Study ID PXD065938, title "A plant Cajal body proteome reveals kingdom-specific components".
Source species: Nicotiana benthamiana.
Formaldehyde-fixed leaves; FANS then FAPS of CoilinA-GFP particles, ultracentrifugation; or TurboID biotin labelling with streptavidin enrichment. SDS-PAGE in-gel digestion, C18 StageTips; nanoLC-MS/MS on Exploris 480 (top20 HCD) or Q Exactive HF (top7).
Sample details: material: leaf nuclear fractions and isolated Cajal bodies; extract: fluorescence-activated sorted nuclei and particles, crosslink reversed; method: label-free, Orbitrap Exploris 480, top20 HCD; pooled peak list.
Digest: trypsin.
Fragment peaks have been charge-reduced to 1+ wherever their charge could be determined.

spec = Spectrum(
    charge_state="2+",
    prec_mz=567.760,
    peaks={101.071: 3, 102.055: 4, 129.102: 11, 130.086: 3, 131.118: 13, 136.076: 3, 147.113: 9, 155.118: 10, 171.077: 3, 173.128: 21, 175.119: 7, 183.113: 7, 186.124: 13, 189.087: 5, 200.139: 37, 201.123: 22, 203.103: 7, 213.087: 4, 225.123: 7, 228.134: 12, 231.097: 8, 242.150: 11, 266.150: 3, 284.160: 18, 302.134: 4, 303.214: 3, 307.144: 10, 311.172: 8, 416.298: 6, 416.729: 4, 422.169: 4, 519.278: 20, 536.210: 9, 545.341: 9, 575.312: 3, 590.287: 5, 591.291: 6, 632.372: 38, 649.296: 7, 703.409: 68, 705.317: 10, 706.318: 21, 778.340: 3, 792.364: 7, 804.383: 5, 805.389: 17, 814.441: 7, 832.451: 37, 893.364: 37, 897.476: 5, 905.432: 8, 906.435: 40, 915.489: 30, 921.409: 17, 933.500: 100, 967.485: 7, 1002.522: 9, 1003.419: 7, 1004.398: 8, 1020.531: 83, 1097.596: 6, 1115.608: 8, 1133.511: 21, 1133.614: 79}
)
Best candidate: LQDEINDC(cam)K
ID confidence: good
Lower-ranked matches: none close
Molecular formula: C45H75N13O19S | Monoisotopic mass: 1133.5023 Da | Intensity explained: 13% | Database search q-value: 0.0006 | Order taken from the database: L1-Q2
Peak annotations: imm. Q 101.071, imm. E 102.055, y1-H2O 129.102, y1-NH3 130.086, y1 147.113, b2-NH3 225.123, b2 242.150, y2 307.144, y3 422.169, y4 536.210, y5 649.296, y6 778.340, y7 893.364, y8-H2O 1003.419, y8-NH3 1004.398